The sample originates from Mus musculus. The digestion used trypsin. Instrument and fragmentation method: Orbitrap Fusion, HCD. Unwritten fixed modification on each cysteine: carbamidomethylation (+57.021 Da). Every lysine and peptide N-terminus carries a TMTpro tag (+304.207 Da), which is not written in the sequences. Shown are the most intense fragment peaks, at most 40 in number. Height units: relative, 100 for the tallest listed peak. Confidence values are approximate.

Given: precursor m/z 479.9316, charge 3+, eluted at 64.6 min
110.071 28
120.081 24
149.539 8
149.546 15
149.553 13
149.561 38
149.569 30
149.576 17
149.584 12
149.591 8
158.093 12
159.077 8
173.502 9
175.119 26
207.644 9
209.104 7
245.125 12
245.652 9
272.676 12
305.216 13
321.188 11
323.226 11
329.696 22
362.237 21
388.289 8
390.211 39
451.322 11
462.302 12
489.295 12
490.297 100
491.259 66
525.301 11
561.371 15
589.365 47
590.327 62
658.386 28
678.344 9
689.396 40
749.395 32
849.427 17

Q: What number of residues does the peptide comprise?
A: It has 11 residues.

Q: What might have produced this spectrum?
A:
#1 GQVCVVTGASR (prob. 99%)

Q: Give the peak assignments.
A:
158.093,y1-NH3
159.077,internal TG
175.119,y1
245.125,y2-NH3
305.216,intact tag
362.237,b1
390.211,y4
462.302,a2
490.297,b2
491.259,y5
561.371,a3
589.365,b3
590.327,y6
689.396,y7
749.395,b4
849.427,y8

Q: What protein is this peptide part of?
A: Dehydrogenase/reductase SDR family member 1 (Dhrs1, Q99L04), residues 7 to 17.